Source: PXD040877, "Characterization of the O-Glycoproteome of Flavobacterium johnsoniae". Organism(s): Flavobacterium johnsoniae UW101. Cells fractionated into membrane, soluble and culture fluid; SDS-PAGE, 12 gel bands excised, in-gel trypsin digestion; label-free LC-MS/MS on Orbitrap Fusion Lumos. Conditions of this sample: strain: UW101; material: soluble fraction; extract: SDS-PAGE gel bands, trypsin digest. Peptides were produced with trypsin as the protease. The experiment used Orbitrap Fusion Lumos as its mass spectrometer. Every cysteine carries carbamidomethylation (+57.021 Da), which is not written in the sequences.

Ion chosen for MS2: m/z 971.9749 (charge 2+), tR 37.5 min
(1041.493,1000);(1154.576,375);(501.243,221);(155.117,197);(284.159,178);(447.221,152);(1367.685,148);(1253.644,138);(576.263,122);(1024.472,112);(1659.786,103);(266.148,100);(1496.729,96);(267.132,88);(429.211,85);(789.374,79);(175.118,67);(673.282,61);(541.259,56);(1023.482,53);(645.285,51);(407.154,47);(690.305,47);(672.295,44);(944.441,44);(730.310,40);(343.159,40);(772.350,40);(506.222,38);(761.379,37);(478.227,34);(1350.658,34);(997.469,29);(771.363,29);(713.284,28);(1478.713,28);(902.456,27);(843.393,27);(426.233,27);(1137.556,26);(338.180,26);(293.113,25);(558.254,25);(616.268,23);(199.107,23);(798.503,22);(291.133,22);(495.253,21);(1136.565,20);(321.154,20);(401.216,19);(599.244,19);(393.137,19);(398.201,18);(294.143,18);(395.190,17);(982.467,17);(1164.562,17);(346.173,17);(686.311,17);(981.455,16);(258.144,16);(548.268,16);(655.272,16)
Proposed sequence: [Delta:H(2)C(2)]-EKYENVIPTINDYYR (prob. 0.85)
Mods: an acetaldehyde adduct on the N-terminus; Intensity explained: 88%; Bonds covered: 13 of 14; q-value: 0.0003; Order not shown by the fragments: E1-K2
Peak labels: 175.118 (y_1), 199.107 (int PT), 266.148 (b_2-H2O), 267.132 (b_2-NH3), 284.159 (b_2), 293.113 (int YE), 321.154 (y_2-NH3), 338.180 (y_2), 343.159 (int ENV), 393.137 (int NDY), 407.154 (int YEN), 426.233 (int PTIN), 429.211 (b_3-H2O), 447.221 (b_3), 501.243 (y_3), 506.222 (int YENV), 541.259 (int PTIND), 548.268 (a_4), 558.254 (b_4-H2O), 576.263 (b_4), 599.244 (y_4-NH3), 616.268 (y_4), 672.295 (b_5-H2O), 673.282 (b_5-NH3), 690.305 (b_5), 713.284 (y_5-NH3), 730.310 (y_5), 761.379 (a_6), 771.363 (b_6-H2O), 772.350 (b_6-NH3), 789.374 (b_6), 843.393 (y_6), 902.456 (b_7), 944.441 (y_7), 1023.482 (y_8-H2O), 1024.472 (y_8-NH3), 1041.493 (y_8), 1136.565 (y_9-H2O), 1137.556 (y_9-NH3), 1154.576 (y_9), 1253.644 (y_10), 1350.658 (y_11-NH3), 1367.685 (y_11), 1478.713 (y_12-H2O), 1496.729 (y_12), 1659.786 (y_13)